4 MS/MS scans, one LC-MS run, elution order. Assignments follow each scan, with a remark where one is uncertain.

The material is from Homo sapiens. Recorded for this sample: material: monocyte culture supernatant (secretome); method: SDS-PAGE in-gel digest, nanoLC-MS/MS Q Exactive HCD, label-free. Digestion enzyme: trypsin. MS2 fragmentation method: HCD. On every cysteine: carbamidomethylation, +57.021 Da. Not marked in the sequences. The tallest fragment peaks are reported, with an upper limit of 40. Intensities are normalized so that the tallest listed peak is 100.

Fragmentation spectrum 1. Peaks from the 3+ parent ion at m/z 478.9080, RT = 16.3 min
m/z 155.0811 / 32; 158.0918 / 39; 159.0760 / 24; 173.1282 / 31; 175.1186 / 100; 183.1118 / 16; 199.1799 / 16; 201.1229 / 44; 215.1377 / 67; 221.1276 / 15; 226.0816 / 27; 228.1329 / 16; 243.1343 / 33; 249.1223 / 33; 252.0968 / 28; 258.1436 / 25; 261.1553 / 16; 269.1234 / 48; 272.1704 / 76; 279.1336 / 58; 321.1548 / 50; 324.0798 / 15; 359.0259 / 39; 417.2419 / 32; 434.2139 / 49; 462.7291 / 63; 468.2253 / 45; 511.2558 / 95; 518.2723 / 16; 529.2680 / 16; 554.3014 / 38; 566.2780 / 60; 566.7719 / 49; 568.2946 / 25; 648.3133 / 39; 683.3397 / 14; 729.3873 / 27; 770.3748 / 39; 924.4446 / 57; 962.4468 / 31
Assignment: RQ[Deamidated]QPGPSEHIER
Confidence: 70%
Next best: RQQ[Deamidated]PGPSEHIER (20%)
Interpreted peaks, assuming the first:
- int(PG), 155.0811
- y1-NH3+, 158.0918
- y1+, 175.1186
- int(IE-CO), 215.1377
- int(IE), 243.1343
- b2-NH3+, 269.1234
- y3+, 417.2419
- y7++, 434.2139
- y8++, 462.7291
- b4+, 511.2558
- y4+, 554.3014
- b10++, 566.2780
- y10-NH3++, 566.7719
- b6-NH3+, 648.3133
- y5+, 683.3397
- y6+, 770.3748
- y8+, 924.4446

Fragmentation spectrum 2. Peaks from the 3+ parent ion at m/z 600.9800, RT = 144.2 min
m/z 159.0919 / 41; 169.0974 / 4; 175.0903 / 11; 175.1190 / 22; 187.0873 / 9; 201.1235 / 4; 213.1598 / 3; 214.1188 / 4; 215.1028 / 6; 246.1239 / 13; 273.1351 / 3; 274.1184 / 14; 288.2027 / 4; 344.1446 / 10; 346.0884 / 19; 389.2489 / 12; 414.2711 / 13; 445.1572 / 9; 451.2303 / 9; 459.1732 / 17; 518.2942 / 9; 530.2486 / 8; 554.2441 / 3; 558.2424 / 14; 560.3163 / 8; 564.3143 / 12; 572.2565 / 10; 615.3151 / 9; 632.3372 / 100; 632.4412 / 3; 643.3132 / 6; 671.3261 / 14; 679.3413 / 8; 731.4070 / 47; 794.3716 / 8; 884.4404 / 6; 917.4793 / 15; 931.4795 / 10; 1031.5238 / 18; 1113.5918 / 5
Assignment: VN[Deamidated]DDIIVNWVNETLR
Confidence: 90%
Formula: C79H125N21O27 | Precursor error: +7.1 ppm
Interpreted peaks:
- Imm-W, 159.0919
- y1+, 175.1190
- int(IV), 213.1598
- int(VN), 214.1188
- b2+, 215.1028
- y2+, 288.2027
- int(DDI), 344.1446
- int(N[Deamidated]DD), 346.0884
- y3+, 389.2489
- b4+, 445.1572
- int(N[Deamidated]DDI), 459.1732
- y4+, 518.2942
- a5+, 530.2486
- b5+, 558.2424
- y5-NH3+, 615.3151
- y5+, 632.3372
- b6+, 671.3261
- y6+, 731.4070
- b8+, 884.4404
- y7+, 917.4793
- y8+, 1031.5238

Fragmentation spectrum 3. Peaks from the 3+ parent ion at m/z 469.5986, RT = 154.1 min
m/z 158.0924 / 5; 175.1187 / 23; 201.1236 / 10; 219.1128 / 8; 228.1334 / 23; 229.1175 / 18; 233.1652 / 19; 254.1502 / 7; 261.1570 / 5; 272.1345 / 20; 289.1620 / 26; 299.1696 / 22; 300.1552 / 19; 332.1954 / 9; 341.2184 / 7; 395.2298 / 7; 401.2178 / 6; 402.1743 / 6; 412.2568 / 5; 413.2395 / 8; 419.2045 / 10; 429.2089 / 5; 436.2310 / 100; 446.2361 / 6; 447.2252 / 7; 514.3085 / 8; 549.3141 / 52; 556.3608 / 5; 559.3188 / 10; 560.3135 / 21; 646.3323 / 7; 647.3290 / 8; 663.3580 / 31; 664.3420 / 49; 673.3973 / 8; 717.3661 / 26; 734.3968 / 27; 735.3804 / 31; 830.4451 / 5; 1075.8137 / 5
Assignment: LN[Deamidated]LAFIANLFNR
Confidence: 55%
Next best: LNLAFIAN[Deamidated]LFNR (45%)
Interpreted peaks, assuming the first:
- y1-NH3+, 158.0924
- y1+, 175.1187
- a2+, 201.1236
- int(AF), 219.1128
- int(NL), 228.1334
- b2+, 229.1175
- y2-NH3+, 272.1345
- y2+, 289.1620
- int(IAN), 299.1696
- int(N[Deamidated]LA), 300.1552
- int(LAF), 332.1954
- b4-H2O+, 395.2298
- int(IANL), 412.2568
- b4+, 413.2395
- y3-NH3+, 419.2045
- y3+, 436.2310
- int(N[Deamidated]LAF), 447.2252
- y4+, 549.3141
- b5+, 560.3135
- y5-NH3+, 646.3323
- y5+, 663.3580
- b6+, 673.3973
- y6-NH3+, 717.3661
- y6+, 734.3968
- y7-NH3+, 830.4451

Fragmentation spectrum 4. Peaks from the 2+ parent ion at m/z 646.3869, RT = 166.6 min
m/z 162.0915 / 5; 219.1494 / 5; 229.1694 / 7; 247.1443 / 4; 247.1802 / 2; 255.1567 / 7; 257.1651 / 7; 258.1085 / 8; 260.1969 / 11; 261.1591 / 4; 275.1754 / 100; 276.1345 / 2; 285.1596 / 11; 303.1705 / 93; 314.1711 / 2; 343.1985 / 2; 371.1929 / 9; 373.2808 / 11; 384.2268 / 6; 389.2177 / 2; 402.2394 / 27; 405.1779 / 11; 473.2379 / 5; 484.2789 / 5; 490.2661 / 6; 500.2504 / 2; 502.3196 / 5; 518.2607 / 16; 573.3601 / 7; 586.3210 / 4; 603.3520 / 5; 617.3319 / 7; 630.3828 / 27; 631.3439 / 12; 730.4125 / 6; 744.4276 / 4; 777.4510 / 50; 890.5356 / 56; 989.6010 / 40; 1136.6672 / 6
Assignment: [Acetyl]-LFVLFGAEILK
Confidence: 99%
Formula: C65H102N12O15 | Precursor error: +0.4 ppm
Interpreted peaks:
- int(FV-CO), 219.1494
- int(FV), 247.1443
- int(GAE), 258.1085
- y2+, 260.1969
- int(LF), 261.1591
- a2+, 275.1754
- int(FGA), 276.1345
- b2-H2O+, 285.1596
- b2+, 303.1705
- int(AEI), 314.1711
- int(GAEI), 371.1929
- y3+, 373.2808
- b3-H2O+, 384.2268
- int(LFGA), 389.2177
- b3+, 402.2394
- int(FGAE), 405.1779
- y4+, 502.3196
- y5+, 573.3601
- y6+, 630.3828
- y7+, 777.4510
- y8+, 890.5356
- y9+, 989.6010
- y10+, 1136.6672